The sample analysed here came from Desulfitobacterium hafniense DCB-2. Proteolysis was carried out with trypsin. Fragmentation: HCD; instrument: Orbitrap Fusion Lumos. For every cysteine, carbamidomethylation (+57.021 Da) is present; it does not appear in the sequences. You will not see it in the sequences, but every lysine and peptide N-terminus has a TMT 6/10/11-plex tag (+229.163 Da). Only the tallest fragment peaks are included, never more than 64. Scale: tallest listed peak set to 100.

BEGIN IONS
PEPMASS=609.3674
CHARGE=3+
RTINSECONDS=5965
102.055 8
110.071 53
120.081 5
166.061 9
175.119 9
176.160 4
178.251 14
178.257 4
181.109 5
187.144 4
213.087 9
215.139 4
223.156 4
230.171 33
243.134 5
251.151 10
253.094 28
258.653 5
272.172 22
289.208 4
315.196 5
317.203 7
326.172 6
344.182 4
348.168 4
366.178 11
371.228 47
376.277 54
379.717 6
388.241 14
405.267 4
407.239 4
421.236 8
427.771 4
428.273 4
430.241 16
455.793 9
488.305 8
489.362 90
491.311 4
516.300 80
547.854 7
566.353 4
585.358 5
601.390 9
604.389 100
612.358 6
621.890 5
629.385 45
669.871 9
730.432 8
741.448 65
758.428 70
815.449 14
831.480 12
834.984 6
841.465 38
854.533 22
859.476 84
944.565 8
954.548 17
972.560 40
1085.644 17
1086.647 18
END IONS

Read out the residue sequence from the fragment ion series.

Precursor record: m/z 609.3674 | charge 3+ | neutral mass 1825.080 Da.

y ladder, starting at 19.018 for water plus a proton, read from the C-terminus:
y1 376.277: +357.259 = K(+229.16)
y2 489.362: +113.085 = L/I
y3 604.389: +115.027 = D
y4 741.448: +137.059 = H
y5 854.533: +113.085 = L/I
Between the last y ion and the whole peptide (MH+): 971.55 = a stretch that the mass alone does not identify

b series, N-terminal residue first, counted from a proton (1.007):
b1 317.203: +316.196 = S with the terminal +229.16
b2 388.241: +71.038 = A
b3 516.300: +128.059 = Q
b4 629.385: +113.085 = L/I
b5 758.428: +129.043 = E
b6 859.476: +101.048 = T
b7 972.560: +113.084 = L/I
b8 1085.644: +113.084 = L/I

The peptide SAQIETIIHDIK is the match, with a theoretical mass of 1825.071 Da. Telling L from I takes more than these masses.

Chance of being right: 0.99
Fragment ions:
immonium E	102.055
immonium H	110.071
internal TI-CO	187.144
internal TI	215.139
internal IH-CO	223.156
tag ion	230.171
internal IE	243.134
internal IH	251.151
internal HD	253.094
a(1)	289.208
b(1)	317.203
internal IET-H2O	326.172
internal IET	344.182
internal IHD	366.178
y(4) 2+	371.228
y(1)	376.277
b(2)	388.241
y(5) 2+	427.771
y(5) 2+ iso1	428.273
a(3)	488.305
y(2)	489.362
b(3)	516.300
a(4)	601.390
y(3)	604.389
b(4)-NH3	612.358
b(4)	629.385
a(5)	730.432
y(4)	741.448
b(5)	758.428
a(6)	831.480
b(6)-H2O	841.465
y(5)	854.533
b(6)	859.476
a(7)	944.565
b(7)-H2O	954.548
b(7)	972.560
b(8)	1085.644
b(8) iso1	1086.647